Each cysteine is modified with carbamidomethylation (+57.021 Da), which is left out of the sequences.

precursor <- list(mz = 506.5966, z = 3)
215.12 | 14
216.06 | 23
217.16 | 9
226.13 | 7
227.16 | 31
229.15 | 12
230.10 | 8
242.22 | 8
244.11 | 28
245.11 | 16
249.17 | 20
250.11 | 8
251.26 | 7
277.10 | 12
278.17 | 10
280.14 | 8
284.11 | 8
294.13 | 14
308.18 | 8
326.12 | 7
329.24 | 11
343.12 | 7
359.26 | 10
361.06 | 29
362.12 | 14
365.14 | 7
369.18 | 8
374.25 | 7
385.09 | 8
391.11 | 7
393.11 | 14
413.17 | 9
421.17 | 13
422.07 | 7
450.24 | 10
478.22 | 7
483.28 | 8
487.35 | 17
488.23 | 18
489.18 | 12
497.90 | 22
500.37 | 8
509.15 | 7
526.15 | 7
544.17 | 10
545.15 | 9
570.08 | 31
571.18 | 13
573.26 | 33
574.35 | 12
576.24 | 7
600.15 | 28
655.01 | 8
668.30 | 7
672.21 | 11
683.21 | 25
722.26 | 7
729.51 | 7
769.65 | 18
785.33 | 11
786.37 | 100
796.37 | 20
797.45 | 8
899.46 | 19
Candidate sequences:
* GPFENSTIQHIFK, probability 0.65
Precursor neutral mass: 1516.768 Da
Peaks accounted for:
284.11 → b3-18
294.13 → y2
393.11 → y6^2
413.17 → b4-18
487.35 → y8^2
544.17 → y4 or y9^2
672.21 → y5
785.33 → y6

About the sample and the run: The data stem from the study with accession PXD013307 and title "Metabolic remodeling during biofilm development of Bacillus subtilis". Source species: Bacillus subtilis subsp. subtilis NCIB 3610 = ATCC 6051 = DSM 10. Conditions of this sample: strain: NCIB 3610; material: pellicle biofilm cells; time: 32 h. Proteins were proteolysed with trypsin. Frag. method: HCD. Expect fragment mass errors of up to 0.5 m/z.